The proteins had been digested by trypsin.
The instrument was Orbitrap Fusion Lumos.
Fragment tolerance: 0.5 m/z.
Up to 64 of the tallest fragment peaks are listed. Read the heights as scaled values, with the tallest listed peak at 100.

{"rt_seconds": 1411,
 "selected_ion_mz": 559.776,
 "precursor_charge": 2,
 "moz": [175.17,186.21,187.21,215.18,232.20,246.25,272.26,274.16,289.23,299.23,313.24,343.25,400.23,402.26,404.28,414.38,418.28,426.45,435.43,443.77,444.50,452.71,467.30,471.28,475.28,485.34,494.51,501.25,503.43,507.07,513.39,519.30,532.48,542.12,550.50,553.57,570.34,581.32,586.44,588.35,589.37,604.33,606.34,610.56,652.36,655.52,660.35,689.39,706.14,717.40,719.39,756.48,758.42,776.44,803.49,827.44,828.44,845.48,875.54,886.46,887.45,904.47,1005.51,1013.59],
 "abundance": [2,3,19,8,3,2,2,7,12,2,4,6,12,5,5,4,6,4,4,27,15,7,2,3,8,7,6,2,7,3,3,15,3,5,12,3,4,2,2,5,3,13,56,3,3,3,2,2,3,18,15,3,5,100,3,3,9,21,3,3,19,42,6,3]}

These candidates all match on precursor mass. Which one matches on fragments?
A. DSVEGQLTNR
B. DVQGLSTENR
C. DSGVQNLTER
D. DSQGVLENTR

DVQGLSTENR, listed as B.

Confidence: 99%
Annotation:
175.17: y1
187.21: a2
215.18: b2
272.26: y2-17
289.23: y2
343.25: b3
400.23: b4
418.28: y3
443.77: y8-18^2
485.34: a5
501.25: y4-18
513.39: b5
519.30: y4
588.35: y5-18
606.34: y5
719.39: y6
758.42: y7-18
776.44: y7
886.46: y8-18
887.45: y8-17
904.47: y8